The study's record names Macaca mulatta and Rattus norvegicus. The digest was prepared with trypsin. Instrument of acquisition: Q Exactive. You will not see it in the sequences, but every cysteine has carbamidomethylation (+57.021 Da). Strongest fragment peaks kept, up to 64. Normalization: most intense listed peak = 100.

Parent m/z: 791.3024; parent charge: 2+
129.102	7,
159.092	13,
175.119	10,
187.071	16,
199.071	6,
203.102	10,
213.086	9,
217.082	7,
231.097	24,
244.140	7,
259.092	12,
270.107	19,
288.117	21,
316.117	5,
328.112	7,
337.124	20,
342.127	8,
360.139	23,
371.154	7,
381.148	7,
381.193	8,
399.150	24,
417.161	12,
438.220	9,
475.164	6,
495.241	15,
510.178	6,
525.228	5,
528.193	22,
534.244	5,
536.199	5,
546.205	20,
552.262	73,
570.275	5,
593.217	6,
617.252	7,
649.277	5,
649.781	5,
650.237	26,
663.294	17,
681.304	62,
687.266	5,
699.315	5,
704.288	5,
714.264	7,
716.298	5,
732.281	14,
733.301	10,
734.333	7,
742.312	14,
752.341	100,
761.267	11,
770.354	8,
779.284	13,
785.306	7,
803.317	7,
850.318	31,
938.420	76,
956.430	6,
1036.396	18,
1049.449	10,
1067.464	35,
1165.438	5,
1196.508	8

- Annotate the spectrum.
  175.119	y1+
536.199	y4+
593.217	y5+
650.237	y6+
779.284	y7+
850.318	y8+
1036.396	y9+
1165.438	y10+
187.071	b2+
288.117	b3+
417.161	b4+
546.205	b5+
732.281	b6+
803.317	b7+
244.140	y2-H3PO4+
438.220	y4-H3PO4+
495.241	y5-H3PO4+
552.262	y6-H3PO4+
681.304	y7-H3PO4+
761.267	y7-H2O+
752.341	y8-H3PO4+
938.420	y9-H3PO4+
1067.464	y10-H3PO4+
1196.508	y11-H3PO4+
649.277	y12-H3PO4++
270.107	b3-H2O+
399.150	b4-H2O+
528.193	b5-H2O+
714.264	b6-H2O+
785.306	b7-H2O+
704.288	a6+
742.312	parent-H3PO4++
199.071	int DT-H2O
203.102	int TE-CO
213.086	int TE-H2O
217.082	int DT
231.097	int TE
259.092	int EE
342.127	int TEE-H2O
360.139	int TEE
475.164	int DTEE
159.092	immonium W
649.781	y12-H3PO4++ 13C

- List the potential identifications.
  1) ADTEEWAEGGGHS(ph)R [confident, 99%]

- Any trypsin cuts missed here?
  Zero missed sites.

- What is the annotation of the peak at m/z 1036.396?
  m/z 1036.396 is labelled y9+, which refers to the last 9 residues (WAEGGGHSR), charge 1+.